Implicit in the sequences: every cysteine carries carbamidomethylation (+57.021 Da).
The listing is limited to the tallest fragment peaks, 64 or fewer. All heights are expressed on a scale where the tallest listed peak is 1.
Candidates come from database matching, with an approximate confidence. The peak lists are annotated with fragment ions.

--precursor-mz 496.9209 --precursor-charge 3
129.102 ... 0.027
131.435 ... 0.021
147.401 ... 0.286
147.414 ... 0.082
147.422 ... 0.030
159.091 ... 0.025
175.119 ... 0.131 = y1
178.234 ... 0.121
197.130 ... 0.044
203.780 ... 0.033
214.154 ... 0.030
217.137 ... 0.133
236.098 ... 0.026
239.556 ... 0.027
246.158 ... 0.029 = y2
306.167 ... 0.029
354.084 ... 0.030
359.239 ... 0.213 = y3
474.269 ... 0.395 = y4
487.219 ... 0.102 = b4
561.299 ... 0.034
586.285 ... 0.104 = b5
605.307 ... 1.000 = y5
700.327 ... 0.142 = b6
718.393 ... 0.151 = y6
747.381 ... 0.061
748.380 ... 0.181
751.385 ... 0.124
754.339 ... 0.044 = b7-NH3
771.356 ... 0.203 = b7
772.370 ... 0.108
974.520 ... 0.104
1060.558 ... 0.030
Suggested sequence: NKDEVNALMDLAR (0.99)
Monoisotopic mass: 1487.7402 Da
Explained intensity: 61%
Backbone bonds with an ion: 9 of 12
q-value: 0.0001
Protein match: Alkyl transferase (LOC113507305, A0A7E5X0I3)
Location: 104-116
Species: Trichoplusia ni
Precursor neutral mass: 1487.741 Da

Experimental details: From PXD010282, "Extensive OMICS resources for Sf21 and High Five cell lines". The study's record names Spodoptera frugiperda and Trichoplusia ni. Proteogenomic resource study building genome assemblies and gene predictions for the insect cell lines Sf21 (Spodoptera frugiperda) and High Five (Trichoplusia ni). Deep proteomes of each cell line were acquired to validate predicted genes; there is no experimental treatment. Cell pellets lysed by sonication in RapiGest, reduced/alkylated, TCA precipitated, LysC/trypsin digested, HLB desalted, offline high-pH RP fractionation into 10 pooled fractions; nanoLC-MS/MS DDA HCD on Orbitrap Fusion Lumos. Sample conditions: strain: High Five; material: cells; extract: tryptic peptides, high pH reversed-phase prefractionated; method: MaxQuant Andromeda peak list, HCD FTMS. Protease for the digest: trypsin. The software merged each recognised isotope cluster into one peak at charge 1.